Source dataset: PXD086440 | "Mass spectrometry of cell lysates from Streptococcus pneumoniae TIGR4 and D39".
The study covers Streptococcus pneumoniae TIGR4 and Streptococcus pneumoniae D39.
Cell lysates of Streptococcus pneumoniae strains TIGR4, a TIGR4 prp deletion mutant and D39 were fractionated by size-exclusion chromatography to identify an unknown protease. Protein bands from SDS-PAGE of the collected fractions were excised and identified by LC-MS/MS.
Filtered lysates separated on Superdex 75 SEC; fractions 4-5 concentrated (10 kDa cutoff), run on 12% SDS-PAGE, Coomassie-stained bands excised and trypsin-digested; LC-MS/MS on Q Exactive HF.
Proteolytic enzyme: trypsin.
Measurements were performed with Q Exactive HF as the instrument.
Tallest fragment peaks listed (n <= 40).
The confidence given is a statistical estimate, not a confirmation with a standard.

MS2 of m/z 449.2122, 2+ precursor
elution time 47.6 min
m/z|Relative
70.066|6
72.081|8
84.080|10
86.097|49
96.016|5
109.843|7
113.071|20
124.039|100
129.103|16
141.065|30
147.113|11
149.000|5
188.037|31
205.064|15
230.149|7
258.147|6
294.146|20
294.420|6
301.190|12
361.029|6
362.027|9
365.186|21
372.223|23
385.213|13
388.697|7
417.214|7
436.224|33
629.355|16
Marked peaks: 84.080 imm. K-NH3, 86.097 imm. L/I, 129.103 y1-H2O, 141.065 b2-CH4SO, 147.113 y1, 205.064 b2, 230.149 y2-CH4SO, 294.146 y2, 365.186 y3, 372.223 y4-CH4SO, 417.214 prec-CH4SO²⁺, 436.224 y4
Peptide call: GM(ox)GSIAAM(ox)K
Est. probability: 0.99
Modifications: oxidation on M2 and oxidation on M8 | Elemental formula: C35H64N10O13S2 | Precursor mass error: +0.3 ppm | Bonds covered: 5 of 8 | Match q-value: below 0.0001 | Source protein: Inosine-5'-monophosphate dehydrogenase (guaB, A0A0H2ZNT2) | Location: 392-400 | Precursor neutral mass: 896.410 Da